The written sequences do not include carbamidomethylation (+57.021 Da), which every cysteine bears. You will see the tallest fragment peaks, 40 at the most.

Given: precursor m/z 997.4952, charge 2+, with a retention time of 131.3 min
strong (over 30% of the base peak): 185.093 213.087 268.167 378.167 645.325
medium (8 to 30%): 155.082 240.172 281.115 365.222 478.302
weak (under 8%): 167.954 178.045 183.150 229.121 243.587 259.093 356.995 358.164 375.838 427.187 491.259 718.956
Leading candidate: EEVESFASLFPLPGLPDF
Probability: 0.90
Modified residues: none | Error: +1.9 ppm | Explained intensity: 88% | Bond coverage: 6 of 17 | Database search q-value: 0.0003 | Neutral mass: 1992.976 Da | Residues the ladder does not order: E4-L12, P13-G14, D17-F18
Annotation: {"155.08": "internal-PG", "185.09": "internal-PD-CO", "213.09": "internal-PD", "229.12": "internal-EV", "259.09": "b2", "268.17": "internal-LPG", "281.12": "y2", "358.16": "b3", "365.22": "internal-PLPG", "378.17": "y3", "478.30": "internal-PLPGL", "491.26": "y4", "645.33": "y6"}

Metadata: The biological material was derived from Homo sapiens. Cells homogenized with silica beads in PBS; whole lysate separated by SDS-PAGE, lane cut into 10 slices, reduced, alkylated, in-gel trypsin digestion; label-free LC-MS/MS on Q Exactive Plus. Proteins were proteolysed with trypsin. Fragmented using HCD.